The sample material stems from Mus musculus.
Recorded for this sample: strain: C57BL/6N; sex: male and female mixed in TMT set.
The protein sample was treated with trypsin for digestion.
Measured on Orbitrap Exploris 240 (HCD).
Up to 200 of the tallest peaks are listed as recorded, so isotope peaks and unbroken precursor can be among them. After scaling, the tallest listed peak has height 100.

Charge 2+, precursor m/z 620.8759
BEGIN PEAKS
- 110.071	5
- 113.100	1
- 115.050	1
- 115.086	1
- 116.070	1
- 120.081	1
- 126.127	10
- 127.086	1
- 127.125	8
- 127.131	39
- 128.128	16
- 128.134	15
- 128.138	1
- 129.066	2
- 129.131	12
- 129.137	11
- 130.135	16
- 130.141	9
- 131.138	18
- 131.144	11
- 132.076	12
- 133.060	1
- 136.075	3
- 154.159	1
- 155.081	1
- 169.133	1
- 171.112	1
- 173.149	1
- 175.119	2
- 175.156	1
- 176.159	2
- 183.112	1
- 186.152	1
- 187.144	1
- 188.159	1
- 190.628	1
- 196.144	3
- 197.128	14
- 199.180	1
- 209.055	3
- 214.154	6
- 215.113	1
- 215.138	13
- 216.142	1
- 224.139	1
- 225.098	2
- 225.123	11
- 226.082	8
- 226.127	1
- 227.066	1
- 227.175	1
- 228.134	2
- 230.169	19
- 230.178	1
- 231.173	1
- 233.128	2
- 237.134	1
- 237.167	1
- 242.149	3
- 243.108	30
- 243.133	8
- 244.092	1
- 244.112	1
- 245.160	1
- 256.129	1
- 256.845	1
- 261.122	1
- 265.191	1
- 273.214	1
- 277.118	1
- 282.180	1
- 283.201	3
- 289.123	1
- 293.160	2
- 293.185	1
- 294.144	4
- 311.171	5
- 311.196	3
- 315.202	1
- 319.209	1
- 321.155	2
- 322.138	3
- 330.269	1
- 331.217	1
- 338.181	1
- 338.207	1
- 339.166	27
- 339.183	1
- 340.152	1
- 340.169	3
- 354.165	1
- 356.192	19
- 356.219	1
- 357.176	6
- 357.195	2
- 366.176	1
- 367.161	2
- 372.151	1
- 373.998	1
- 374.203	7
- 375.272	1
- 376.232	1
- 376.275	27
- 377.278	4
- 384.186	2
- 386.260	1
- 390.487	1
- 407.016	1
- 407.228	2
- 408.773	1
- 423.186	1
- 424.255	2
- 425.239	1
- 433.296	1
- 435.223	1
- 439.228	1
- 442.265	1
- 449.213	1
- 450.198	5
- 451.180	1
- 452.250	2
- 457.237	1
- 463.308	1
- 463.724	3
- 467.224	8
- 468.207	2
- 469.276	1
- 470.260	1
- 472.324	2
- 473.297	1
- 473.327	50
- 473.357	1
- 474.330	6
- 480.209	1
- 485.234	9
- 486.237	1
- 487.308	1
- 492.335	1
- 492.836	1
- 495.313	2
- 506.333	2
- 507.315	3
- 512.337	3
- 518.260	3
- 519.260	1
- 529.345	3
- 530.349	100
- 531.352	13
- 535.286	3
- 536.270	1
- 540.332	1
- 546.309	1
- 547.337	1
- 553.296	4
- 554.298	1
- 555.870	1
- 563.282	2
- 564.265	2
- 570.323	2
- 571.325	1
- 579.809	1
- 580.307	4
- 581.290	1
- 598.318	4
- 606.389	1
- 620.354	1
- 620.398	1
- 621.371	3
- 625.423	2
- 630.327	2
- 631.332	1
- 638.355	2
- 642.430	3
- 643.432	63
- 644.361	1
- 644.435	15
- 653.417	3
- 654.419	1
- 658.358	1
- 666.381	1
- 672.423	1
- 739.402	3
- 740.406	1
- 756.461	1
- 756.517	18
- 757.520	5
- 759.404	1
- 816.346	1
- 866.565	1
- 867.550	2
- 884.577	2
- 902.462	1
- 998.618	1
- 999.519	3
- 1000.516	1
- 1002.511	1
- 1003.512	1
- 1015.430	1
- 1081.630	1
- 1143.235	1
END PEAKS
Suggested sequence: ELNQLLGPK[TMT6plex]
Estimated confidence: 99%
Elemental formula: C53[13C]4H98N13[15N]O16
Calculated mass: 1239.7390 Da
Mass error: -1.4 ppm
Share of listed intensity explained: 74%
Backbone bonds with an ion: 7 of 8
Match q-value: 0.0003
Protein: N-acyl-aromatic-L-amino acid amidohydrolase (carboxylate-forming) (Acy3, Q91XE4)
Residues the ladder does not order: E1-L2
Ions assigned: 126.127 is tag reporter | 127.086 is int(GP-28) | 127.125 is tag reporter | 127.131 is tag reporter | 128.128 is tag reporter | 128.134 is tag reporter | 128.138 is tag reporter | 129.131 is tag reporter | 129.137 is tag reporter | 130.135 is tag reporter | 130.141 is tag reporter | 131.138 is tag reporter | 131.144 is tag reporter | 155.081 is int(GP) | 171.112 is int(LG) | 199.180 is int(LL-28) | 214.154 is int(QL-28) | 215.113 is int(NQ-28) | 215.138 is a2 | 216.142 is a2 M+1 | 225.123 is b2-18 | 226.127 is b2-18 M+1 | 227.175 is int(LL) | 228.134 is int(LN) | 230.169 is cleaved tag | 231.173 is cleaved tag M+1 | 242.149 is int(QL) | 243.108 is int(NQ) | 243.133 is b2 | 244.112 is int(NQ) M+1 | 339.166 is b3-18 | 340.152 is b3-17 | 340.169 is b3-18 M+1 | 356.192 is int(LNQ) | 357.176 is b3 | 357.195 is int(LNQ) M+1 | 376.275 is y1 | 377.278 is y1 M+1 | 457.237 is a4 | 467.224 is b4-18 | 468.207 is b4-17 | 469.276 is int(LNQL) | 473.327 is y2 | 474.330 is y2 M+1 | 485.234 is b4 | 486.237 is b4 M+1 | 512.337 is y3-18 | 530.349 is y3 | 531.352 is y3 M+1 | 570.323 is a5 | 571.325 is a5 M+1 | 580.307 is b5-18 | 581.290 is b5-17 | 598.318 is b5 | 625.423 is y4-18 | 643.432 is y4 | 644.435 is y4 M+1 | 756.517 is y5 | 757.520 is y5 M+1 | 867.550 is y6-17 | 884.577 is y6 | 998.618 is y7